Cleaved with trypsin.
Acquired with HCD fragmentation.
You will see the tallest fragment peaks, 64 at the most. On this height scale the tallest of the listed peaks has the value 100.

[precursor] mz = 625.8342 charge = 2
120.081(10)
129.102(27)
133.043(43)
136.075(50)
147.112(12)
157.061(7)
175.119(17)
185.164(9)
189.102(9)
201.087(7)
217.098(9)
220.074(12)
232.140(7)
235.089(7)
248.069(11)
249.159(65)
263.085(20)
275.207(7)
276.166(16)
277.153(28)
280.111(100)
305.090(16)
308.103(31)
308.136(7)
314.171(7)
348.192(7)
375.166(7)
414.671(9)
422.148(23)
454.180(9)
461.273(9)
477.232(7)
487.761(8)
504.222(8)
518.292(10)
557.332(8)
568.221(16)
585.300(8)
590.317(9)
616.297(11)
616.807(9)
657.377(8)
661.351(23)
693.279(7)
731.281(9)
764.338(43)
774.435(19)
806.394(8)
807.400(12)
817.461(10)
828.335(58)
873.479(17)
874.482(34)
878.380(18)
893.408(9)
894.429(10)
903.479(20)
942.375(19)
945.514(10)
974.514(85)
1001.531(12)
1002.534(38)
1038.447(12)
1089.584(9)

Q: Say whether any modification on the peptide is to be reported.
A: No, nothing to report.

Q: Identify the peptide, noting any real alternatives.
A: YLAEIAEGEKK
How sure: 99%

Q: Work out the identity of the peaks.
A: 129.102 y1-H2O; 136.075 immonium Y; 147.112 y1; 249.159 a2; 275.207 y2; 277.153 b2; 314.171 internal-LAE; 348.192 b3; 461.273 y4; 477.232 b4; 487.761 y9^2; 590.317 b5; 661.351 b6; 774.435 y7; 903.479 y8; 974.514 y9

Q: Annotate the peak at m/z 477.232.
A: That peak, m/z 477.232, is b4: the first 4 residues (YLAE), charge 1+.

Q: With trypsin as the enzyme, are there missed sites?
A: Yes: after K10 (1 in all).